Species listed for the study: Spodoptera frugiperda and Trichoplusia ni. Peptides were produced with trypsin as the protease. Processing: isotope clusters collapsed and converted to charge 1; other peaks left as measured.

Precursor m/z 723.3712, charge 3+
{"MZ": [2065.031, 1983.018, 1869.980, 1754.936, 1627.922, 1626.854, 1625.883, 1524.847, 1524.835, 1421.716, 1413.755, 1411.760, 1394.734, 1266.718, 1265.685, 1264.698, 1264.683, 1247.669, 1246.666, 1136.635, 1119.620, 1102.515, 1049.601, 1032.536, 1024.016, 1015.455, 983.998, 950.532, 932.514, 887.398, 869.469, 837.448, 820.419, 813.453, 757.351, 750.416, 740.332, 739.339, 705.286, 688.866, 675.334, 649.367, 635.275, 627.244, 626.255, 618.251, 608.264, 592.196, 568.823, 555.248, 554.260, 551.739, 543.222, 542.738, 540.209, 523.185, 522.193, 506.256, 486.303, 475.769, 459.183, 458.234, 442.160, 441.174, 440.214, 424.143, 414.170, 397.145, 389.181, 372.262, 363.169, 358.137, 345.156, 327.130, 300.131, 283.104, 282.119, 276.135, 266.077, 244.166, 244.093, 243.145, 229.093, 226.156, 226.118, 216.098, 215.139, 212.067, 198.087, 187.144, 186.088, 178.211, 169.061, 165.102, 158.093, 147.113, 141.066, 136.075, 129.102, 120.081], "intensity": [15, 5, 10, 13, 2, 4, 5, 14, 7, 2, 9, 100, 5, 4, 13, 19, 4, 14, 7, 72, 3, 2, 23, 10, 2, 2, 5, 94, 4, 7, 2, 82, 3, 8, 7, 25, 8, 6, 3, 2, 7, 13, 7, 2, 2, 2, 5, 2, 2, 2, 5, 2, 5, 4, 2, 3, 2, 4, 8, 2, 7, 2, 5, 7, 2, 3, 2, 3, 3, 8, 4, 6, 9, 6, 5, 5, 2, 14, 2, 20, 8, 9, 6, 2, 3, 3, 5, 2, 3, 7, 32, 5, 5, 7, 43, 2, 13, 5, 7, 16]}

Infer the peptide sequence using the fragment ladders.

The 3+ precursor ion, m/z 723.3712, has neutral mass 2167.092 Da.

y ladder from the C-terminus, baseline water + proton = 19.018:
y1 147.113: +128.095 = K
y2 244.166: +97.053 = P
y3 372.262: +128.096 = K
y4 486.303: +114.041 = N
y5 649.367: +163.064 = Y
y6 750.416: +101.049 = T
y7 837.448: +87.032 = S
y8 950.532: +113.084 = L/I
y9 1049.601: +99.069 = V
y10 1136.635: +87.034 = S
y11 1264.683: +128.048 = Q
y12 1411.760: +147.077 = F
y13 1524.847: +113.087 = L/I
y14 1625.883: +101.036 = T
y15 1754.936: +129.053 = E
y17 1983.018: +228.082 = a mass that would fit M + P, or N + N
Last y ion to MH+: 185.08 = a mass that would fit A + N, or G + Q

b ions read from the N-terminal end; the starting point is a proton (1.007):
b2 186.088: +185.081 = a mass that would fit A + N, or G + Q
b3 300.131: +114.043 = N
b4 414.170: +114.039 = N
b5 543.222: +129.052 = E
b7 757.351: +214.129 = a mass that would fit L/I + T

From these steps alone: [185.081]NNETLFQSVLSTYNKPK. L stands for leucine or isoleucine, which have the same mass.

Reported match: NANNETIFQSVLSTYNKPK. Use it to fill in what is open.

NA accounts for the 185.081 gap (calc. 185.080).
Calculated mass 2167.091 Da; observed 2167.092 Da.

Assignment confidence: secure, 99%
What each peak is:
y1	147.11
y2	244.17
y3	372.26
y4	486.30
y5	649.37
y6	750.42
y7	837.45
y8	950.53
y8(2+)	475.77
y9	1049.60
y10	1136.64
y10(2+)	568.82
y11	1264.68
y12	1411.76
y13	1524.85
y14	1625.88
y14(2+)	813.45
y15	1754.94
y17	1983.02
b2	186.09
b3	300.13
b4	414.17
b5	543.22
b7	757.35
y1-H2O	129.10
y2-H2O	226.16
y7-NH3	820.42
y8-H2O	932.51
y11-NH3	1247.67
y12-NH3	1394.73
b2-NH3	169.06
b3-H2O	282.12
b3-NH3	283.10
b4-NH3	397.15
b6-H2O	626.26
b6-NH3	627.24
b7-H2O	739.34
b8-NH3	887.40
b9-NH3	1015.46
a2	158.09
internal-TI-CO	187.14
internal-QS-H2O	198.09
internal-TI	215.14
internal-QS	216.10
internal-NN	229.09
internal-NK	243.15
internal-NE	244.09
internal-FQ	276.14
internal-FQS-H2O	345.16
internal-NNE	358.14
internal-FQS	363.17
internal-NNET	459.18
imm(F)	120.08
imm(Y)	136.08